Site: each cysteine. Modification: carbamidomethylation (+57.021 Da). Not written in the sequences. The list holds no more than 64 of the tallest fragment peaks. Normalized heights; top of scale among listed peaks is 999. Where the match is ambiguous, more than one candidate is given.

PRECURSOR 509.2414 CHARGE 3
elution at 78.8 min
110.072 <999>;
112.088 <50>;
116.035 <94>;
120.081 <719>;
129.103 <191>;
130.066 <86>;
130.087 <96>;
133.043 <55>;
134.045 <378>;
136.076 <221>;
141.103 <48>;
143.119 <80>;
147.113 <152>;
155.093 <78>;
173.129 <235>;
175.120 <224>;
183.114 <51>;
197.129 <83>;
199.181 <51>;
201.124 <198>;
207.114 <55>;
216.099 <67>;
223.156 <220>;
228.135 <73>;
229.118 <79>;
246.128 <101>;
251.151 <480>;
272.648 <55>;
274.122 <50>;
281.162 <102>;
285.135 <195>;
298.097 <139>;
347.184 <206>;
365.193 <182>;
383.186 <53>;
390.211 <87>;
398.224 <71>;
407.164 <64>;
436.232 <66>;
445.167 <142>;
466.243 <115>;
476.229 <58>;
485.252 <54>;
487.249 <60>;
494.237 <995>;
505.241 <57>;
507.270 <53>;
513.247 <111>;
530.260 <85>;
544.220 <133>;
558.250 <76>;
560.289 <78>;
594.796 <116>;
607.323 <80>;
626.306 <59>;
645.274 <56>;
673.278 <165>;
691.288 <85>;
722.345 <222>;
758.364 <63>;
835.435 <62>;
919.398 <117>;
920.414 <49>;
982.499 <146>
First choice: HLNEIDLFHCID
Match probability: 99%
PTMs: only the fixed ones
Molecular formula: C67H100N18O21S
Precursor error: -0.5 ppm
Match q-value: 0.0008
Source protein: Prostaglandin E synthase 3 (PTGES3, Q15185)
Location: 49-60
Taxon: Homo sapiens
Observed mass: 1524.702 Da
Peptide ends: one end was not made by the enzyme
Residues whose order the peaks leave open: H1-L2, C10-I11
What each peak is:
110.072 <999> Imm-H;
112.088 <50> none;
116.035 <94> y1-H2O;
120.081 <719> Imm-F;
129.103 <191> none;
130.066 <86> none;
130.087 <96> none;
133.043 <55> Imm-C(cam);
134.045 <378> y1;
136.076 <221> none;
141.103 <48> none;
143.119 <80> none;
147.113 <152> none;
155.093 <78> none;
173.129 <235> none;
175.120 <224> none;
183.114 <51> none;
197.129 <83> none;
199.181 <51> none;
201.124 <198> none;
207.114 <55> none;
216.099 <67> none;
223.156 <220> a2;
228.135 <73> LN internal;
229.118 <79> y2-H2O;
246.128 <101> CI-CO internal;
251.151 <480> b2;
272.648 <55> none;
274.122 <50> CI internal;
281.162 <102> none;
285.135 <195> FH internal;
298.097 <139> HC internal;
347.184 <206> b3-H2O;
365.193 <182> b3;
383.186 <53> none;
390.211 <87> none;
398.224 <71> none;
407.164 <64> y3;
436.232 <66> none;
445.167 <142> FHC internal;
466.243 <115> a4;
476.229 <58> b4-H2O;
485.252 <54> none;
487.249 <60> none;
494.237 <995> b4;
505.241 <57> none;
507.270 <53> none;
513.247 <111> DLFH internal;
530.260 <85> none;
544.220 <133> y4;
558.250 <76> LFHC internal;
560.289 <78> b9^2+;
594.796 <116> none;
607.323 <80> b5;
626.306 <59> none;
645.274 <56> none;
673.278 <165> y5-H2O;
691.288 <85> y5;
722.345 <222> b6;
758.364 <63> none;
835.435 <62> b7;
919.398 <117> y7;
920.414 <49> none;
982.499 <146> b8

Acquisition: The origin of the sample is Homo sapiens. Conditions of this sample: time: 3 h; method: label-free. The peptides result from digestion with trypsin. Spectra were acquired by HCD fragmentation.